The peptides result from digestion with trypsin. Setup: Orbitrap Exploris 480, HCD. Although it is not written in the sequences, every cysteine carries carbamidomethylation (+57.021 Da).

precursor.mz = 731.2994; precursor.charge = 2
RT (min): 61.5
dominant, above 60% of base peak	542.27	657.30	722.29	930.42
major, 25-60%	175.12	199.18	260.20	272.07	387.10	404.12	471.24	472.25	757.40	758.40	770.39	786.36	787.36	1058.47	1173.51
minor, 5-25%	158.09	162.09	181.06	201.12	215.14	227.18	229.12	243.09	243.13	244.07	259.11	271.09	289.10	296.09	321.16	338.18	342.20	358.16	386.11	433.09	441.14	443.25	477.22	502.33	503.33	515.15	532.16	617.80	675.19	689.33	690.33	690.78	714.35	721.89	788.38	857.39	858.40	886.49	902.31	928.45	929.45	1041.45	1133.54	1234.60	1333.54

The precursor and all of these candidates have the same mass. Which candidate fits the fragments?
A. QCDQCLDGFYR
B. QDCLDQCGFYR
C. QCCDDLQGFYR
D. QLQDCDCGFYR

Candidate A. The counts of b and y ions that match are 11 for A, 6 for B, 6 for C and 4 for D.

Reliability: confident, 99%
Fragment matches: 158.09 [y(1)-NH3], 175.12 [y(1)], 201.12 [int LD-CO], 229.12 [int LD], 271.09 [b(2)-H2O], 272.07 [b(2)-NH3], 289.10 [b(2)], 321.16 [y(2)-NH3], 338.18 [y(2)], 386.11 [b(3)-H2O], 387.10 [b(3)-NH3], 404.12 [b(3)], 515.15 [b(4)-NH3], 542.27 [y(4)], 657.30 [y(5)], 675.19 [b(5)-NH3], 722.29 [prec-H2O²⁺], 770.39 [y(6)], 902.31 [b(7)-H2O], 930.42 [y(7)], 1041.45 [y(8)-NH3], 1058.47 [y(8)], 1173.51 [y(9)], 1333.54 [y(10)]